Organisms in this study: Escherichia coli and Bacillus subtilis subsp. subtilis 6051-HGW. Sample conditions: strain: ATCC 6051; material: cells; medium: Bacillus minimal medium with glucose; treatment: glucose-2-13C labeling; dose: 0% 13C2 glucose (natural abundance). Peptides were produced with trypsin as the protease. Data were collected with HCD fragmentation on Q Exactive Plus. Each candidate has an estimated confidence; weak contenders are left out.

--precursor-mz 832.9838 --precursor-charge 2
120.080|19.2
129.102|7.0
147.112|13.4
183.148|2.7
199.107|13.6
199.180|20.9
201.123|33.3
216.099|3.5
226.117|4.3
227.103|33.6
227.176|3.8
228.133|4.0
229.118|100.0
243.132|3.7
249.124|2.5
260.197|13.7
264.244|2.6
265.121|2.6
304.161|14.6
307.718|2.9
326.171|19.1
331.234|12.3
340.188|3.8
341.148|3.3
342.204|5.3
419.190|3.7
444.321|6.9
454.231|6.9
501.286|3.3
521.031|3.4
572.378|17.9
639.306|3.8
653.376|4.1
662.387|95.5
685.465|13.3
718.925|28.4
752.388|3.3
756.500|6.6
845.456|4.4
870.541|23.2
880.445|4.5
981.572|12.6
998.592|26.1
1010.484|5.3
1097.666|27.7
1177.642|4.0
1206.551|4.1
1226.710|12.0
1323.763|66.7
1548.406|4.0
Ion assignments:
* 229.118 = b2
* 662.387 = y12 2+
* 1323.763 = y12
* 227.103 = internal PE
* 201.123 = a2
* 718.925 = y13 2+
* 1097.666 = y10
* 998.592 = y9
* 870.541 = y8
* 326.171 = internal PEV
* 572.378 = y5
* 260.197 = y2
* 199.107 = internal PE-CO
* 147.112 = y1
* 685.465 = y6
* 981.572 = y9-NH3
* 331.234 = y3
* 1226.710 = y11
* 129.102 = y1-H2O
* 454.231 = internal PEVQ
* 444.321 = y4
* 756.500 = y7
* 342.204 = b3
* 653.376 = y12-H2O 2+
* 228.133 = internal VQ
* 340.188 = internal ELP
* 639.306 = internal PEVQNA
* 243.132 = internal EL
Assignment: VELPEVQNAIQIALK
Reliability: firm, 99%
Modified residues: none
Formula: C75H129N19O23
Mass error: +1.3 ppm
Bond coverage: 13 of 14
Protein: Nucleotide-binding protein BSU11020 (yitK, O06746)
Location: 13-27